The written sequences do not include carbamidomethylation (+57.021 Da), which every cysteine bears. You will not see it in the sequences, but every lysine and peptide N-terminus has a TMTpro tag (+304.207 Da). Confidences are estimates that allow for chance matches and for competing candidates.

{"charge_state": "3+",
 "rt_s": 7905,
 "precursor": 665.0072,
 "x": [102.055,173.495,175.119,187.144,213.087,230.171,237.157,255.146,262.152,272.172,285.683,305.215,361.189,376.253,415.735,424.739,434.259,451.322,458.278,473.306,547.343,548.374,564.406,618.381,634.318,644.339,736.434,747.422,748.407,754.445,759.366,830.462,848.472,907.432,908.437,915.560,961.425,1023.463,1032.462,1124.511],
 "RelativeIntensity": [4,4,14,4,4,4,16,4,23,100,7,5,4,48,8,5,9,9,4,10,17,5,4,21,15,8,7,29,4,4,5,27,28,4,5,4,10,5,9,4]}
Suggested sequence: ELAETIASDDGTVDPR
Confidence: confident, 99%
Alternatives: none
Modified residues: only the fixed ones
Calculated monoisotopic mass: 1991.9972 Da
Precursor error: +1.3 ppm
Intensity explained: 58%
From protein: Clustered mitochondria protein homolog (Cluh, Q5SW19)
Location: 680-695
Precursor neutral mass: 1992.000 Da
Ions assigned:
* 102.06 = Imm-E
* 175.12 = y1
* 213.09 = DP internal
* 255.15 = y2-NH3
* 272.17 = y2
* 305.22 = intact tag
* 434.26 = b1
* 547.34 = b2
* 618.38 = b3
* 644.34 = y6
* 747.42 = b4
* 759.37 = y7
* 830.46 = b5-H2O
* 848.47 = b5
* 961.43 = y9
* 1032.46 = y10

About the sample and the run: The sample derives from Mus musculus. The digesting enzyme was trypsin. Precursors were fragmented using HCD; instrument: Orbitrap Fusion.